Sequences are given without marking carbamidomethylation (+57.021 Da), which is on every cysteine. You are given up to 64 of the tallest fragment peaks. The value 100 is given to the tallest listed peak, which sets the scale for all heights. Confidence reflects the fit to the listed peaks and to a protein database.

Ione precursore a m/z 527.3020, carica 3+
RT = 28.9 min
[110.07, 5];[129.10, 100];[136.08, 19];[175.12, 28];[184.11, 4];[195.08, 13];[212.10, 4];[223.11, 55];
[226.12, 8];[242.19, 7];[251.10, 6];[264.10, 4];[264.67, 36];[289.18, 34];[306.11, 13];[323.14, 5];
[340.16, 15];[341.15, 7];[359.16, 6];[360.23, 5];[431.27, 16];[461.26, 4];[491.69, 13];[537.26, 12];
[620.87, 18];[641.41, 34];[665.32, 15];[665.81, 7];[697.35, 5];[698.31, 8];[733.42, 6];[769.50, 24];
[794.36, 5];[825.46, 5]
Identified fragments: {"y1 +R": 175.12, "y3 +GK": 360.23, "y4 +A": 431.27, "y5++ +P": 264.67, "y6 +I": 641.41, "y7 +K": 769.50, "y12++": 620.87, "y14++ +PQ": 733.42, "b2 +NP": 212.10, "b3 +Q": 340.16, "b7": 698.31, "b2-NH3": 195.08, "b3-NH3": 323.14, "b8-NH3": 794.36, "a2": 184.11, "int. PQ": 226.12, "int. IK": 242.19, "int. TGAE": 359.16}
Leading candidate: NPQTGAEIKIPAGKR
Conf.: 99%
Could also be: nothing close
Mods: none | Elemental formula: C68H118N22O21 | Calculated monoisotopic mass: 1578.8842 Da | Error: -0.0 ppm | Cleavages seen: 10 of 14 | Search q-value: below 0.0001 | From protein: HU family DNA-binding protein (NMQ05_17290, A0ACD4B633) | Position in protein: 67-81 | Residues the ladder does not order: T4-E7, G13-K14

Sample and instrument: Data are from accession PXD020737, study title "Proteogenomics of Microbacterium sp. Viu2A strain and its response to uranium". Origin (species): Microbacterium sp. Sample details: strain: Viu2A. Proteins were subjected to digestion with trypsin. The spectra were recorded on Q Exactive HF.